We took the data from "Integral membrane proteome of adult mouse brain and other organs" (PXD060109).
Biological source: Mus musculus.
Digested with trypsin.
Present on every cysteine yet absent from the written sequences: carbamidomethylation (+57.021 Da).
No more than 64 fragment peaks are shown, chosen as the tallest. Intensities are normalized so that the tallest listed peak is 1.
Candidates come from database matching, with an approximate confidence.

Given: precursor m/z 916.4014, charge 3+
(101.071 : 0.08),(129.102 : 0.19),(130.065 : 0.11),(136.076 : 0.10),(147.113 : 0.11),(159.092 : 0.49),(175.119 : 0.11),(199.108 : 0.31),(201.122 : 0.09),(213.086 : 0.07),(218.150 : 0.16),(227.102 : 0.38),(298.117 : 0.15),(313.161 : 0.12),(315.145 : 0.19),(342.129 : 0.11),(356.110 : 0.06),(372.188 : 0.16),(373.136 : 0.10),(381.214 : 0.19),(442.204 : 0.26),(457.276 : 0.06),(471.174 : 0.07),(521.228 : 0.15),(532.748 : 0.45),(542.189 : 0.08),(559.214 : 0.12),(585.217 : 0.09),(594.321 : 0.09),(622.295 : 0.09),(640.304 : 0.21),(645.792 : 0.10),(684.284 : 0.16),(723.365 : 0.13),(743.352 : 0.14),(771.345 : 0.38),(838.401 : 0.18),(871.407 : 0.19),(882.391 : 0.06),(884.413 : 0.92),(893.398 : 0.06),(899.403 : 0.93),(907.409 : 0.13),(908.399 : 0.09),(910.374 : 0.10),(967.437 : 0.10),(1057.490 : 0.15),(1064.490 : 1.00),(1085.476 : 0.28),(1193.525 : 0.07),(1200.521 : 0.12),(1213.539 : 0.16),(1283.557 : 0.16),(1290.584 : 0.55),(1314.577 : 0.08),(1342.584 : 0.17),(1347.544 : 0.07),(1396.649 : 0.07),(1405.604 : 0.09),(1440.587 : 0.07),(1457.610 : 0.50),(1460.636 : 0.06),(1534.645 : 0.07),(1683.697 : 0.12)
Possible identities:
#1 (fo)-QREPTMQWQEDPEPEDENVYAK [fairly high]
Molecular formula: C117H171N31O44S
Error: +0.2 ppm
Intensity explained: 78%
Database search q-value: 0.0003
Species: Mus musculus
Neutral mass: 2746.182 Da
Residues whose order the peaks leave open: Q1-R2, P4-T5, N18-V19
Peak identities: 101.071 [imm(Q)] | 129.102 [y1-H2O] | 136.076 [imm(Y)] | 147.113 [y1] | 159.092 [imm(W)] | 199.108 [int PT] | 201.122 [y2-NH3] | 213.086 [int DP] | 218.150 [y2] | 227.102 [int EP] | 313.161 [b2] | 315.145 [int QW] | 342.129 [int EDP] | 373.136 [int QED] | 381.214 [y3] | 442.204 [b3] | 471.174 [int EDPE] | 532.748 [y9²⁺] | 559.214 [int WQED] | 585.217 [int PEDEN] | 594.321 [y5] | 622.295 [b5-H2O] | 640.304 [b5] | 645.792 [y11²⁺] | 684.284 [int PEDENV] | 723.365 [y6] | 743.352 [a6] | 771.345 [b6] | 838.401 [y7] | 871.407 [a7] | 899.403 [b7] | 967.437 [y8] | 1057.490 [a8] | 1064.490 [y9] | 1085.476 [b8] | 1193.525 [y10] | 1213.539 [b9] | 1290.584 [y11] | 1342.584 [b10] | 1405.604 [y12] | 1440.587 [b11-NH3] | 1457.610 [b11] | 1534.645 [y13] | 1683.697 [b13]